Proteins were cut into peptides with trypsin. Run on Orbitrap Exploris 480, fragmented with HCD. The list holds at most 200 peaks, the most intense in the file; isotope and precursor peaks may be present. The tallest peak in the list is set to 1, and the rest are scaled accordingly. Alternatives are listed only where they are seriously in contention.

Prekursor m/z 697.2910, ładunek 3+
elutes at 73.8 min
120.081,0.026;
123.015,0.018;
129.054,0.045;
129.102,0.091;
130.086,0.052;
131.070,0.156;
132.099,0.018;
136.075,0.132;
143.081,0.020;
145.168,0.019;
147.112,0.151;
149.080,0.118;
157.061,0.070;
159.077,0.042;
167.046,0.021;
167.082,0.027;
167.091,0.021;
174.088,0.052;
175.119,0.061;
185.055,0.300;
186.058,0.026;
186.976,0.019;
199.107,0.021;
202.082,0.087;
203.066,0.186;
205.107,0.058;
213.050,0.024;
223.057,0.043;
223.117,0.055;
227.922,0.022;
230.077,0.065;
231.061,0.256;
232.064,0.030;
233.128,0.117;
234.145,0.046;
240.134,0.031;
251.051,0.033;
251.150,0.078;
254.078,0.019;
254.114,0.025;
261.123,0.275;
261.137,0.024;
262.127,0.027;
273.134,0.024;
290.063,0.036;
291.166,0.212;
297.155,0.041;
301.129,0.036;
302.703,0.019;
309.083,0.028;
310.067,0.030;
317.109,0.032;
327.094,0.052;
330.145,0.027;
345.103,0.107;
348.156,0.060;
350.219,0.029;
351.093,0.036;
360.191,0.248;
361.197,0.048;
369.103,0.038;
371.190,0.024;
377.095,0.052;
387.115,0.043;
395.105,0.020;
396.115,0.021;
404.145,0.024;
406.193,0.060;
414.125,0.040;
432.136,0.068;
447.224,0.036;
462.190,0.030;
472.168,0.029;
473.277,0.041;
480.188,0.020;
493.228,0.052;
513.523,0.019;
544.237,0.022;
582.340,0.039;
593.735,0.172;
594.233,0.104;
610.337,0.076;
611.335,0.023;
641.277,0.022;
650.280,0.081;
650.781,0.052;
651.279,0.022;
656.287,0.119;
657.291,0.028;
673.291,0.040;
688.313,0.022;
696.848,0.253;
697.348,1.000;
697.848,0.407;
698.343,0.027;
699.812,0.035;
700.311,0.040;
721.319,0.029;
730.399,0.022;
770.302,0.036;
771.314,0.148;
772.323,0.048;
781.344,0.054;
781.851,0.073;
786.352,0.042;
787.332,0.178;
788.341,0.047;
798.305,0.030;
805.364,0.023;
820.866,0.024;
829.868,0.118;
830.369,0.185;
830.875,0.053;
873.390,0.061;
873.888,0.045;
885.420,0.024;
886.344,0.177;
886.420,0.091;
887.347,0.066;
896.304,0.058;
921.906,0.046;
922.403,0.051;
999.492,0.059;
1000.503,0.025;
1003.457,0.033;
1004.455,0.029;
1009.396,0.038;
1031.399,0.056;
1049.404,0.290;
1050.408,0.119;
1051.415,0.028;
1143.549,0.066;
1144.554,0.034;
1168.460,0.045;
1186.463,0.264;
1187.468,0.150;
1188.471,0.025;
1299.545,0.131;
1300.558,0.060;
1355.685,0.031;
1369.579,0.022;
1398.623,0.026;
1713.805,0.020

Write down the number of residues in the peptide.
It has 18 residues.

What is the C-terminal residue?
K, lysine.

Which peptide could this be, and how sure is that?
DDNSPYVLHYN[Deamidated]DYSDGSK
Match confidence: 99%
Alternatives: none

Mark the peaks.
147.112 -> y1; 234.145 -> y2; 291.166 -> y3; 406.193 -> y4; 493.228 -> y5; 656.287 -> y6; 771.314 -> y7; 886.344 -> y8; 1049.404 -> y9; 1186.463 -> y10; 593.735 -> y10^2+; 1299.545 -> y11; 650.280 -> y11^2+; 1398.623 -> y12; 699.812 -> y12^2+; 781.344 -> y13^2+; 829.868 -> y14^2+; 873.390 -> y15^2+; 231.061 -> b2; 345.103 -> b3; 432.136 -> b4; 129.102 -> y1-H2O; 130.086 -> y1-NH3; 1031.399 -> y9-H2O; 1168.460 -> y10-H2O; 641.277 -> y11-H2O^2+; 820.866 -> y14-H2O^2+; 213.050 -> b2-H2O; 327.094 -> b3-H2O; 414.125 -> b4-H2O; 203.066 -> a2; 317.109 -> a3; 174.088 -> int(NS-CO); 202.082 -> int(NS); 230.077 -> int(DN); 233.128 -> int(PY-CO); 251.150 -> int(LH); 261.123 -> int(PY); 273.134 -> int(HY-CO); 301.129 -> int(HY); 330.145 -> int(SPY-H2O); 348.156 -> int(SPY); 350.219 -> int(VLH); 360.191 -> int(PYV); 447.224 -> int(SPYV); 473.277 -> int(PYVL); 610.337 -> int(PYVLH); 136.075 -> imm(Y); 232.064 -> b2 13C; 262.127 -> int(PY) 13C; 361.197 -> int(PYV) 13C; 594.233 -> y10^2+ 13C; 611.335 -> int(PYVLH) 13C; 650.781 -> y11^2+ 13C; 651.279 -> y11^2+ 13C2; 657.291 -> y6 13C; 700.311 -> y12^2+ 13C; 772.323 -> y7 13C; 781.851 -> y13^2+ 13C; 830.369 -> y14^2+ 13C; 830.875 -> y14^2+ 13C2; 873.888 -> y15^2+ 13C; 887.347 -> y8 13C; 1050.408 -> y9 13C; 1051.415 -> y9 13C2; 1187.468 -> y10 13C; 1188.471 -> y10 13C2; 1300.558 -> y11 13C

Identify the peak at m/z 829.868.
The ion y14^2+ accounts for m/z 829.868: the last 14 residues (PYVLHYNDYSDGSK), charge 2+.

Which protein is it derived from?
Geranylgeranyl diphosphate reductase, chloroplastic (AXG93_2997s1060, A0A176VRI8), residues 239 to 256 (not unique: other genes encoding it, 1).

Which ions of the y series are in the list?
y1, y2, y3, y4, y5, y6, y7, y8, y9, y10, y11, y12, y13, y14 and y15.

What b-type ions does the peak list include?
b2, b3 and b4.